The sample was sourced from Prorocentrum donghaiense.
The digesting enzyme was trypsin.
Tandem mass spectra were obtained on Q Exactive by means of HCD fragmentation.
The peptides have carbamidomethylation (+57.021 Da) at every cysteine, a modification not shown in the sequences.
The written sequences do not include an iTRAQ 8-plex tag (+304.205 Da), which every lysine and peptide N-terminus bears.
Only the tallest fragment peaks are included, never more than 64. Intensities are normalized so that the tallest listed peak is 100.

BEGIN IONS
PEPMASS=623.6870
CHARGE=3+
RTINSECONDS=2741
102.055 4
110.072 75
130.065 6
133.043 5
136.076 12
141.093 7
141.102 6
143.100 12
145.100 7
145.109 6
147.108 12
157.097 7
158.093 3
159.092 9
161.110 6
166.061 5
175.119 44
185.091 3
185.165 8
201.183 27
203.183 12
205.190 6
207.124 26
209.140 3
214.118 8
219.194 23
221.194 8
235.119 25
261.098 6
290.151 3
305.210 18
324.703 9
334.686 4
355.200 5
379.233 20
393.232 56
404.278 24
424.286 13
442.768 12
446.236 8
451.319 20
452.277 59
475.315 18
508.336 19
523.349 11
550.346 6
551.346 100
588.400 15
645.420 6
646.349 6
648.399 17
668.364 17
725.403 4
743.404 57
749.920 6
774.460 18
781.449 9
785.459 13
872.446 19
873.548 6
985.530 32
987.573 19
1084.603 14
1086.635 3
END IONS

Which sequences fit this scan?
FVPHVIEPSLGVDR
Assignment confidence: 0.99

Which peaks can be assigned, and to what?
102.055 -> immonium E; 110.072 -> immonium H; 157.097 -> internal GV; 158.093 -> y1-NH3; 175.119 -> y1; 185.091 -> internal PS; 207.124 -> internal PH-CO; 235.119 -> internal PH; 290.151 -> y2; 305.210 -> cleaved tag; 355.200 -> internal PSLG; 393.232 -> b4^2; 424.286 -> a1; 442.768 -> b5^2; 446.236 -> y4; 452.277 -> b1; 523.349 -> a2; 551.346 -> b2; 646.349 -> y6; 648.399 -> b3; 725.403 -> y7-H2O; 743.404 -> y7; 781.449 -> b12-H2O^2; 785.459 -> b4; 872.446 -> y8; 985.530 -> y9; 1084.603 -> y10

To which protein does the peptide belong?
glycine--tRNA ligase (PCOR1329_LOCUS76937, A0ABN9XI67, Prorocentrum cordatum), residues 371 to 384.